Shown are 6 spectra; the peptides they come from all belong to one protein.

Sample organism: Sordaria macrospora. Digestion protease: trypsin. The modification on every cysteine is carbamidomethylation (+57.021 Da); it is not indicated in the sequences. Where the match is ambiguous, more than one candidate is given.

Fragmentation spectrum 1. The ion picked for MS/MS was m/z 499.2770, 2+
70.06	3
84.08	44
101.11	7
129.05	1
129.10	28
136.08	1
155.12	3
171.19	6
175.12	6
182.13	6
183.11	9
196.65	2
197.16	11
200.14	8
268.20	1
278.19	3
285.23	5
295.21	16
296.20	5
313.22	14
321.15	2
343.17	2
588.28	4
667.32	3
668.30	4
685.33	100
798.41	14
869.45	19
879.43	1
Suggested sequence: KAIPSYYR
Match probability: 99%
Fragment annotation:
70.06	3	Imm-P
84.08	44	Imm-K-NH3
101.11	7	a(1)
129.05	1	none
129.10	28	none
136.08	1	Imm-Y
155.12	3	none
171.19	6	none
175.12	6	y(1)
182.13	6	b(2)-H2O
183.11	9	b(2)-NH3
196.65	2	none
197.16	11	none
200.14	8	b(2)
268.20	1	none
278.19	3	none
285.23	5	a(3)
295.21	16	b(3)-H2O
296.20	5	b(3)-NH3
313.22	14	b(3)
321.15	2	y(2)-NH3
343.17	2	y(5)++
588.28	4	y(4)
667.32	3	y(5)-H2O
668.30	4	y(5)-NH3
685.33	100	y(5)
798.41	14	y(6)
869.45	19	y(7)
879.43	1	none

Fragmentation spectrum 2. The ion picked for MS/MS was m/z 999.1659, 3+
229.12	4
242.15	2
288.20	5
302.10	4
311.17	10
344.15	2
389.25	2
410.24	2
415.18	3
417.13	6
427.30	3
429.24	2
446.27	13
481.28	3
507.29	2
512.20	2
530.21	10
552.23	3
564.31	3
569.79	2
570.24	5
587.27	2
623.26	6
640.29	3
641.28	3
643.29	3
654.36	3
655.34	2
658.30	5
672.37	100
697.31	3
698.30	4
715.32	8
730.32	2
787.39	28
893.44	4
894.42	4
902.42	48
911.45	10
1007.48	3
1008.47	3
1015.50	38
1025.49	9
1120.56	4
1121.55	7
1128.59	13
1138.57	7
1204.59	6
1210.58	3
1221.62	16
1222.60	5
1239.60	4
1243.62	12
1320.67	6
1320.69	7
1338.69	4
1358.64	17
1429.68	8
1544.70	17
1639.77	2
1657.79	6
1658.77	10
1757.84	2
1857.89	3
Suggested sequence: QLEDTAGPVNITVIDADDLLDDPEGTLR
Match probability: 99%
Fragment annotation:
229.12	4	ID internal
242.15	2	b(2)
288.20	5	y(2)
302.10	4	DAD internal
311.17	10	PVN internal
344.15	2	DDL internal
389.25	2	y(3)
410.24	2	none
415.18	3	IDAD internal
417.13	6	DADD internal
427.30	3	none
429.24	2	none
446.27	13	y(4)
481.28	3	none
507.29	2	none
512.20	2	none
530.21	10	none
552.23	3	none
564.31	3	none
569.79	2	none
570.24	5	b(5)-NH3
587.27	2	b(5)
623.26	6	none
640.29	3	b(6)-H2O
641.28	3	none
643.29	3	none
654.36	3	none
655.34	2	y(6)-NH3
658.30	5	b(6)
672.37	100	y(6)
697.31	3	b(7)-H2O
698.30	4	b(7)-NH3
715.32	8	b(7)
730.32	2	none
787.39	28	y(7)
893.44	4	b(9)-H2O
894.42	4	b(9)-NH3
902.42	48	y(8)
911.45	10	b(9)
1007.48	3	b(10)-H2O
1008.47	3	b(10)-NH3
1015.50	38	y(9)
1025.49	9	b(10)
1120.56	4	b(11)-H2O
1121.55	7	b(11)-NH3
1128.59	13	y(10)
1138.57	7	b(11)
1204.59	6	none
1210.58	3	none
1221.62	16	b(12)-H2O
1222.60	5	none
1239.60	4	none
1243.62	12	y(11)
1320.67	6	none
1320.69	7	b(13)-H2O
1338.69	4	b(13)
1358.64	17	y(12)
1429.68	8	y(13)
1544.70	17	y(14)
1639.77	2	y(15)-H2O
1657.79	6	y(15)
1658.77	10	none
1757.84	2	none
1857.89	3	none

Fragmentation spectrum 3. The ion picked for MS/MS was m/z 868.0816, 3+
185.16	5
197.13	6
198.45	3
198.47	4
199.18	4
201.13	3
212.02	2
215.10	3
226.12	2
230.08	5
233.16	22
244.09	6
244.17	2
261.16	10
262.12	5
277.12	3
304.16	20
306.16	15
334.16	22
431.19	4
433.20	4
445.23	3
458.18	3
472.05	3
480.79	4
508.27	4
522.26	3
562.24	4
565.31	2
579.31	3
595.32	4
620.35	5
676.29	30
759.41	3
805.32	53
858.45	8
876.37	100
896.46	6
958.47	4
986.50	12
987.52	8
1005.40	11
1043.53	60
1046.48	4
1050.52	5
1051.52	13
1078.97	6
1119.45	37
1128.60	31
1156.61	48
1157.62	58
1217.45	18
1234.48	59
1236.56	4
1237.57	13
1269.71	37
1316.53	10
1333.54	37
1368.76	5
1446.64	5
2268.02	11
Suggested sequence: LFEFLHAQGIIVDNEAENEEER
Match probability: 90%
Fragment annotation:
185.16	5	none
197.13	6	none
198.45	3	none
198.47	4	none
199.18	4	none
201.13	3	none
212.02	2	none
215.10	3	VD internal
226.12	2	none
230.08	5	DN internal
233.16	22	a(2)
244.09	6	NE internal
244.17	2	none
261.16	10	b(2)
262.12	5	none
277.12	3	FE internal
304.16	20	y(2)
306.16	15	none
334.16	22	none
431.19	4	none
433.20	4	y(3)
445.23	3	none
458.18	3	VDNE internal
472.05	3	none
480.79	4	none
508.27	4	none
522.26	3	b(9)++
562.24	4	y(4)
565.31	2	none
579.31	3	none
595.32	4	none
620.35	5	none
676.29	30	y(5)
759.41	3	none
805.32	53	y(6)
858.45	8	b(7)
876.37	100	y(7)
896.46	6	none
958.47	4	none
986.50	12	b(8)
987.52	8	none
1005.40	11	y(8)
1043.53	60	b(9)
1046.48	4	none
1050.52	5	none
1051.52	13	none
1078.97	6	none
1119.45	37	y(9)
1128.60	31	none
1156.61	48	b(10)
1157.62	58	b(10) isotope
1217.45	18	y(10)-NH3
1234.48	59	y(10)
1236.56	4	y(21)-NH3++
1237.57	13	none
1269.71	37	b(11)
1316.53	10	y(11)-NH3
1333.54	37	y(11)
1368.76	5	b(12)
1446.64	5	y(12)
2268.02	11	none

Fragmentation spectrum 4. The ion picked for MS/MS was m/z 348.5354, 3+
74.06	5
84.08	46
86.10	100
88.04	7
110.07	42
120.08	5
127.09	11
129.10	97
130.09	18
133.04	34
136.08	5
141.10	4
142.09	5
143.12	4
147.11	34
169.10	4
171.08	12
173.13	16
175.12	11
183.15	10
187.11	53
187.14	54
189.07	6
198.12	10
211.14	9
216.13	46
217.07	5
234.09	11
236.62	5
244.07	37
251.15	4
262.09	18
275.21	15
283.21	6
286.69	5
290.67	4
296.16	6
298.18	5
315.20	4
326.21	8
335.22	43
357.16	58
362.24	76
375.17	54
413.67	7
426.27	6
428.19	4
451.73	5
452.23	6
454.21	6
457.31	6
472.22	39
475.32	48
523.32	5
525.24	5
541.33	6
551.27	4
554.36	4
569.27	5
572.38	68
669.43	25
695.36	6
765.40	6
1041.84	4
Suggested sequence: CTIPPLSKK
Match probability: 99%
Fragment annotation:
74.06	5	y(1)++
84.08	46	Imm-K-NH3
86.10	100	Imm-L/I
88.04	7	none
110.07	42	none
120.08	5	none
127.09	11	none
129.10	97	y(1)-H2O
130.09	18	y(1)-NH3
133.04	34	a(1)
136.08	5	none
141.10	4	none
142.09	5	none
143.12	4	none
147.11	34	y(1)
169.10	4	none
171.08	12	none
173.13	16	none
175.12	11	none
183.15	10	IP-CO internal
187.11	53	none
187.14	54	none
189.07	6	none
198.12	10	SK-H2O internal
211.14	9	IP internal
216.13	46	SK internal
217.07	5	none
234.09	11	a(2)
236.62	5	none
244.07	37	b(2)-H2O
251.15	4	none
262.09	18	b(2)
275.21	15	y(2)
283.21	6	none
286.69	5	y(5)++
290.67	4	none
296.16	6	none
298.18	5	PLS internal
315.20	4	none
326.21	8	y(6)-H2O++
335.22	43	y(6)++
357.16	58	b(3)-H2O
362.24	76	y(3)
375.17	54	b(3)
413.67	7	none
426.27	6	PLSK internal
428.19	4	none
451.73	5	none
452.23	6	none
454.21	6	b(4)-H2O
457.31	6	y(4)-H2O
472.22	39	b(4)
475.32	48	y(4)
523.32	5	PPLSK internal
525.24	5	none
541.33	6	none
551.27	4	b(5)-H2O
554.36	4	y(5)-H2O
569.27	5	b(5)
572.38	68	y(5)
669.43	25	y(6)
695.36	6	none
765.40	6	none
1041.84	4	none

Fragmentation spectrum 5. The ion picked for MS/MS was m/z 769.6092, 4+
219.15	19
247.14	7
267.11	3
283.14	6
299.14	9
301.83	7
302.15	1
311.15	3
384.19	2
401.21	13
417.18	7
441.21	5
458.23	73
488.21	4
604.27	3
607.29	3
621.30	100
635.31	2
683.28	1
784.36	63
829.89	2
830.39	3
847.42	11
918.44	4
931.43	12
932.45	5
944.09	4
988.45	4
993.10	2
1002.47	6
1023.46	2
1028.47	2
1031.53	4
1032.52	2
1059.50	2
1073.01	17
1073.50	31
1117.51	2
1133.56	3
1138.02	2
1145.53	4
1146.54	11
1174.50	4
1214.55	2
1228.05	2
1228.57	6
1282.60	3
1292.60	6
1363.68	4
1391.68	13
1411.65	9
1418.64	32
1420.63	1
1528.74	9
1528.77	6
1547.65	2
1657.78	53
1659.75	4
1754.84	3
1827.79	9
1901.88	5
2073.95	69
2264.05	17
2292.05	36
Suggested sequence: VFMTRPDALTCVHEPFGDAFYYGPER
Match probability: 99%
Fragment annotation:
219.15	19	a(2)
247.14	7	b(2)
267.11	3	HE internal
283.14	6	none
299.14	9	none
301.83	7	none
302.15	1	y(5)-H2O++
311.15	3	y(5)++
384.19	2	y(3)-NH3
401.21	13	y(3)
417.18	7	PFGD internal
441.21	5	y(4)-NH3
458.23	73	y(4)
488.21	4	PFGDA internal
604.27	3	y(5)-NH3
607.29	3	none
621.30	100	y(5)
635.31	2	none
683.28	1	none
784.36	63	y(6)
829.89	2	none
830.39	3	b(7)-NH3
847.42	11	b(7)
918.44	4	b(8)
931.43	12	y(7)
932.45	5	none
944.09	4	none
988.45	4	none
993.10	2	none
1002.47	6	y(8)
1023.46	2	none
1028.47	2	b(18)-H2O++
1031.53	4	b(9)
1032.52	2	none
1059.50	2	none
1073.01	17	b(19)++
1073.50	31	none
1117.51	2	y(9)
1133.56	3	none
1138.02	2	b(20)-NH3++
1145.53	4	none
1146.54	11	b(20)++
1174.50	4	y(10)
1214.55	2	none
1228.05	2	b(21)++
1228.57	6	none
1282.60	3	none
1292.60	6	b(11)
1363.68	4	a(12)
1391.68	13	b(12)
1411.65	9	none
1418.64	32	y(12)
1420.63	1	none
1528.74	9	b(13)
1528.77	6	none
1547.65	2	y(13)
1657.78	53	b(14)
1659.75	4	none
1754.84	3	b(15)
1827.79	9	none
1901.88	5	b(16)
2073.95	69	b(18)
2264.05	17	a(20)
2292.05	36	b(20)

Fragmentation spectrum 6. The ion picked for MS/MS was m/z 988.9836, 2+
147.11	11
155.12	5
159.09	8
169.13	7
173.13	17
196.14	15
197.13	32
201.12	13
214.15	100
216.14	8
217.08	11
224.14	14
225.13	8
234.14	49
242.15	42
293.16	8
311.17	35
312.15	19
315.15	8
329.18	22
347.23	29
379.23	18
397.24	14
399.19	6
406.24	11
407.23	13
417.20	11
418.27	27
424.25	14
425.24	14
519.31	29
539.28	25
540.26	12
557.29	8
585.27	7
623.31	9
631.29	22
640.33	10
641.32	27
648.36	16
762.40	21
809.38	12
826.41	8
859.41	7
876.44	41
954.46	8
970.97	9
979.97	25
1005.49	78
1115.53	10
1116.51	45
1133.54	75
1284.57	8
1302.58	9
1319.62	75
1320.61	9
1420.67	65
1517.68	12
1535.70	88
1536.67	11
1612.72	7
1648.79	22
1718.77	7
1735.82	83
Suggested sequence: QISIDTWQENNETALSK
Match probability: 99%
Fragment annotation:
147.11	11	y(1)
155.12	5	none
159.09	8	Imm-W
169.13	7	none
173.13	17	IS-CO internal
196.14	15	none
197.13	32	none
201.12	13	IS internal
214.15	100	a(2)
216.14	8	y(2)-H2O
217.08	11	DT internal
224.14	14	b(2)-H2O
225.13	8	b(2)-NH3
234.14	49	y(2)
242.15	42	b(2)
293.16	8	none
311.17	35	b(3)-H2O
312.15	19	b(3)-NH3
315.15	8	WQ internal
329.18	22	b(3)
347.23	29	y(3)
379.23	18	none
397.24	14	none
399.19	6	none
406.24	11	none
407.23	13	none
417.20	11	SIDT internal
418.27	27	y(4)
424.25	14	b(4)-H2O
425.24	14	b(4)-NH3
519.31	29	y(5)
539.28	25	b(5)-H2O
540.26	12	b(5)-NH3
557.29	8	b(5)
585.27	7	none
623.31	9	none
631.29	22	none
640.33	10	b(6)-H2O
641.32	27	b(6)-NH3
648.36	16	y(6)
762.40	21	y(7)
809.38	12	none
826.41	8	b(7)-H2O
859.41	7	y(8)-NH3
876.44	41	y(8)
954.46	8	b(8)-H2O
970.97	9	none
979.97	25	p-H2O++
1005.49	78	y(9)
1115.53	10	y(10)-H2O
1116.51	45	y(10)-NH3
1133.54	75	y(10)
1284.57	8	none
1302.58	9	none
1319.62	75	y(11)
1320.61	9	none
1420.67	65	y(12)
1517.68	12	y(13)-H2O
1535.70	88	y(13)
1536.67	11	none
1612.72	7	b(14)-H2O
1648.79	22	y(14)
1718.77	7	none
1735.82	83	y(15)

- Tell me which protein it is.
  P-loop containing nucleoside triphosphate hydrolase protein (SMACR_08099, A0A8S8ZKT5).

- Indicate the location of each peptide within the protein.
  VFMTRPDALTCVHEPFGDAFYYGPER (27-52), KAIPSYYR (151-158), CTIPPLSKK (159-167), LFEFLHAQGIIVDNEAENEEER (186-207), QISIDTWQENNETALSK (219-235), QLEDTAGPVNITVIDADDLLDDPEGTLR (236-263).

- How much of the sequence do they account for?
  Coverage = 110/364 residues = 30%.